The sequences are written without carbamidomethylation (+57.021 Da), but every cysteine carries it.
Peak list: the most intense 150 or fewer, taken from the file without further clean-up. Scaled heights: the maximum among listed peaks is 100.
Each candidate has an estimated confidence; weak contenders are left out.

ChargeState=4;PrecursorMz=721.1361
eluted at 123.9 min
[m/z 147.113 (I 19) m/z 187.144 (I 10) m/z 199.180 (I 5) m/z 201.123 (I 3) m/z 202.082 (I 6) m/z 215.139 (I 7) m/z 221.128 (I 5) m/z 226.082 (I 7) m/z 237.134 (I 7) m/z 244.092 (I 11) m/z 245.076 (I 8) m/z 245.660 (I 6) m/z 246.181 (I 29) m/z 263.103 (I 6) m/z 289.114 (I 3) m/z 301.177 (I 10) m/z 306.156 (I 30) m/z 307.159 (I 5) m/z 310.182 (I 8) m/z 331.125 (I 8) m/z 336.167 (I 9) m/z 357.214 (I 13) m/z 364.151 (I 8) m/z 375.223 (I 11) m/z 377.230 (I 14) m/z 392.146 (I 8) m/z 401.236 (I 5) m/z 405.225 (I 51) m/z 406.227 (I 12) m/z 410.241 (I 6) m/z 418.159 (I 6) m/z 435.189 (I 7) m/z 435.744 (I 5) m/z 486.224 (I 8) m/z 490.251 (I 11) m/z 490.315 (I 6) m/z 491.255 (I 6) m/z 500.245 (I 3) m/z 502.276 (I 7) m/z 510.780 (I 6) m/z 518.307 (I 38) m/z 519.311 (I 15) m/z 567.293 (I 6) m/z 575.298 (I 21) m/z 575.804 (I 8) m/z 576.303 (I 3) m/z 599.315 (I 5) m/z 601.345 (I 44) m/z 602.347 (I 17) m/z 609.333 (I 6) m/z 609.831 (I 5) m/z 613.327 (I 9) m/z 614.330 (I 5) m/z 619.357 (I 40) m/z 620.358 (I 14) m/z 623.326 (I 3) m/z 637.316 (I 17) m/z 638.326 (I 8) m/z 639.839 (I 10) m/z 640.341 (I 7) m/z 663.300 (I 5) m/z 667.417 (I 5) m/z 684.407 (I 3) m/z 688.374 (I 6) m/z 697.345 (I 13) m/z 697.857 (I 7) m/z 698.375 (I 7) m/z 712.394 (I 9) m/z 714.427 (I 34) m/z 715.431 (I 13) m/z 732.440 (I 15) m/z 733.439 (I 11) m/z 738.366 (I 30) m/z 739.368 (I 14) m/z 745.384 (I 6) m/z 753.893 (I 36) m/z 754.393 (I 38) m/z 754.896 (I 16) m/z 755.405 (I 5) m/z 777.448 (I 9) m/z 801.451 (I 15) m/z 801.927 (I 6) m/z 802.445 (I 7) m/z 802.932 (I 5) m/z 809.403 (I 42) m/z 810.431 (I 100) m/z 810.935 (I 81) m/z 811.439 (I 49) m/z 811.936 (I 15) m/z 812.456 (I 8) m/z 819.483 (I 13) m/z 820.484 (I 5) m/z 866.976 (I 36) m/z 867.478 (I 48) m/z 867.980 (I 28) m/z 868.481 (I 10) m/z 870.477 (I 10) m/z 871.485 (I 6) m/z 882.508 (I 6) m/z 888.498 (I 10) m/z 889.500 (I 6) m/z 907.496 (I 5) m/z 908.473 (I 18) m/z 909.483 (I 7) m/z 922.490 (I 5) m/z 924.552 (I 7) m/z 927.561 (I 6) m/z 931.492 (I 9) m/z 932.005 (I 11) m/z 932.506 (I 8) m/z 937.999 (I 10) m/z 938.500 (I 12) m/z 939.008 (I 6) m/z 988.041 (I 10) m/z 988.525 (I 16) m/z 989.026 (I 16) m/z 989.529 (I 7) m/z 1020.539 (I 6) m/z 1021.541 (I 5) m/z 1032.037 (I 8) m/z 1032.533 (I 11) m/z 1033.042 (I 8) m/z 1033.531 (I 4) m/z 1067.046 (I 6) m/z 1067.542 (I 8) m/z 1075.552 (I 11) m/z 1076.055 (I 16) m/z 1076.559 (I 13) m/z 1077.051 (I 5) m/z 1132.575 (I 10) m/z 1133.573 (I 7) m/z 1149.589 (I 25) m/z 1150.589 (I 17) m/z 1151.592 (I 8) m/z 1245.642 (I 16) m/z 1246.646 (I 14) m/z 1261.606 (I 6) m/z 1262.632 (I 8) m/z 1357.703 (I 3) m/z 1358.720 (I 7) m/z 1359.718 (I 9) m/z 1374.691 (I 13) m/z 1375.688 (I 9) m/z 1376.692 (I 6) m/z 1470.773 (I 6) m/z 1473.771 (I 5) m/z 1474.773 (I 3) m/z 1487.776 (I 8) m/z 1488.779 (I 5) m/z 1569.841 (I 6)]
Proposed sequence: PAHVITISSNEILLDRDVVATFDEVK (99%)
Modifications: none
Monoisotopic mass: 2880.5233 Da
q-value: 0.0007
Protein: Adventurous gliding motility protein S (aglS, Q6MPL2)
Observed mass: 2880.515 Da
Labelled peaks: 147.113 y1; 246.181 y2; 375.223 y3; 490.251 y4; 637.316 y5; 738.366 y6; 809.403 y7; 908.473 y8; 639.839 y11 2+; 697.345 y12 2+; 753.893 y13 2+; 810.431 y14 2+; 866.976 y15 2+; 931.492 y16 2+; 988.525 y17 2+; 1032.037 y18 2+; 1075.552 y19 2+; 306.156 b3; 405.225 b4; 518.307 b5; 619.357 b6; 310.182 b6 2+; 732.440 b7; 410.241 b8 2+; 1020.539 b10; 510.780 b10 2+; 1149.589 b11; 575.298 b11 2+; 937.999 b17 2+; 357.214 y3-H2O; 745.384 y13-NH3 2+; 801.927 y14-NH3 2+; 922.490 y16-H2O 2+; 1067.046 y19-NH3 2+; 601.345 b6-H2O; 301.177 b6-H2O 2+; 714.427 b7-H2O; 401.236 b8-H2O 2+; 888.498 b9-H2O; 1245.642 b12-NH3; 623.326 b12-NH3 2+; 1358.720 b13-NH3; 377.230 a4; 490.315 a5; 187.144 int. IT-CO; 201.123 int. IS; 202.082 int. SN; 215.139 int. IT; 226.082 int. NE-H2O; 237.134 int. HV; 244.092 int. NE; 245.076 int. DE; 263.103 int. FD; 289.114 int. SSN; 331.125 int. SNE; 364.151 int. TFD; 392.146 int. FDE; 418.159 int. SSNE; 435.189 int. ATFD; 500.245 int. LDRD; 307.159 b3 M+1; 406.227 b4 M+1; 491.255 y4 M+1; 519.311 b5 M+1; 575.804 b11 2+ M+1; 576.303 b11 2+ M+2; 602.347 b6-H2O M+1; 620.358 b6 M+1; 640.341 y11 2+ M+1; 715.431 b7-H2O M+1; 733.439 b7 M+1; 739.368 y6 M+1; 754.393 y13 2+ M+1; 754.896 y13 2+ M+2; 755.405 y13 2+ M+3; 810.935 y14 2+ M+1; 811.439 y14 2+ M+2; 811.936 y14 2+ M+3; 867.478 y15 2+ M+1; 867.980 y15 2+ M+2; 868.481 y15 2+ M+3; 889.500 b9-H2O M+1; 909.483 y8 M+1; 938.500 b17 2+ M+1; 939.008 b17 2+ M+2; 989.026 y17 2+ M+1; 989.529 y17 2+ M+2; 1021.541 b10 M+1; 1032.533 y18 2+ M+1; 1033.042 y18 2+ M+2; 1067.542 y19-NH3 2+ M+1; 1076.055 y19 2+ M+1; 1076.559 y19 2+ M+2; 1150.589 b11 M+1; 1151.592 b11 M+2; 1246.646 b12-NH3 M+1; 1359.718 b13-NH3 M+1

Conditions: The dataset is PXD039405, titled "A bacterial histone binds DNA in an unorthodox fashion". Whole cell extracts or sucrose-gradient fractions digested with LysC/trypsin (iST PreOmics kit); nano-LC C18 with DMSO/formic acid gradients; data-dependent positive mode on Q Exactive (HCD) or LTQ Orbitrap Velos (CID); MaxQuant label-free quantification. Sample details: organism: Bdellovibrio bacteriovorus; material: cells; extract: whole cell extract; method: Q Exactive, HCD, 120 min gradient. The sample was digested using trypsin. Spectra were acquired by HCD fragmentation.